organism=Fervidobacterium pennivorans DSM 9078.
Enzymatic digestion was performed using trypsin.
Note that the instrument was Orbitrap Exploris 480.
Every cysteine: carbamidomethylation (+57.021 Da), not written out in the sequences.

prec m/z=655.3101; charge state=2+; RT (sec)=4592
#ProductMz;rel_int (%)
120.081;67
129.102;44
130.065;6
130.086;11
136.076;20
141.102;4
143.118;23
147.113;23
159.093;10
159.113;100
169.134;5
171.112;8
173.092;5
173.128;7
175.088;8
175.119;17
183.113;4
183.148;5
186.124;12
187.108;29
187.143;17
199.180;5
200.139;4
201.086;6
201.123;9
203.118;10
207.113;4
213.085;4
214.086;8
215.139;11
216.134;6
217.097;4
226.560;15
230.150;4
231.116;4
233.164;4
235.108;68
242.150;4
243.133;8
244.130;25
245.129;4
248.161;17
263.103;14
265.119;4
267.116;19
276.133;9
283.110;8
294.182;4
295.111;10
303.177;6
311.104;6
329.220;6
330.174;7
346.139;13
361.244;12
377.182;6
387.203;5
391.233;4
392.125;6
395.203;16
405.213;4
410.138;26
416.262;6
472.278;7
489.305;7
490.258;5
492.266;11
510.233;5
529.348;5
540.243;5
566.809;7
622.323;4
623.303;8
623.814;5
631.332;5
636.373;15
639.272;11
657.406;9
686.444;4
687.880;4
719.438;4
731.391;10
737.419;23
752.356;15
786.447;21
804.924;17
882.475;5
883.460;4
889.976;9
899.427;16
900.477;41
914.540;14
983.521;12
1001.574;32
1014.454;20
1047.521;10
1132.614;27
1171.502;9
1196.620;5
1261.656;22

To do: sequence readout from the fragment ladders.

The neutral mass is 1308.606 Da for the 2+ precursor at m/z 655.3101.

Stepping through the y ions from the C-terminus, beginning from water plus a proton (19.018):
y1 147.113: +128.095 = K
y2 248.161: +101.048 = T
y3 361.244: +113.083 = L/I
y4 489.305: +128.061 = Q
y5 636.373: +147.068 = F
y6 737.419: +101.046 = T
y7 900.477: +163.058 = Y
y8 1047.521: +147.044 = M(+15.99)
The gap from the last y ion to the whole peptide (MH+) is 262.09, which corresponds to perhaps D + F, or M + M (order unknown)

b series, read from the N-terminus, beginning at a proton (1.007):
b2 263.103: +262.096 = perhaps D + F, or M + M (order unknown)
b3 410.138: +147.035 = M(+15.99)

Combined: <262.096>M[Oxidation]YTFQLTK. These steps give only the mass of each gap. Each L may be isoleucine.

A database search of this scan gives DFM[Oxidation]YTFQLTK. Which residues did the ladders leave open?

DF accounts for the 262.096 gap (calc. 262.095).
Its calculated mass is 1308.606 Da, and the precursor gives 1308.606.

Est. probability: 99%
What each peak is: 235.108 -> a2 | 120.081 -> Imm-F | 129.102 -> y1-H2O | 900.477 -> y7 | 410.138 -> b3 | 147.113 -> y1 | 737.419 -> y6 | 136.076 -> Imm-Y | 248.161 -> y2 | 636.373 -> y5 | 263.103 -> b2 | 346.139 -> b3-CH4SO | 361.244 -> y3 | 983.521 -> y8-CH4SO | 130.086 -> y1-NH3 | 1047.521 -> y8 | 472.278 -> y4-NH3 | 489.305 -> y4 | 377.182 -> int(TFQ) | 392.125 -> b3-H2O | 882.475 -> y7-H2O | 540.243 -> int(YTFQ) | 230.150 -> y2-H2O | 883.460 -> y7-NH3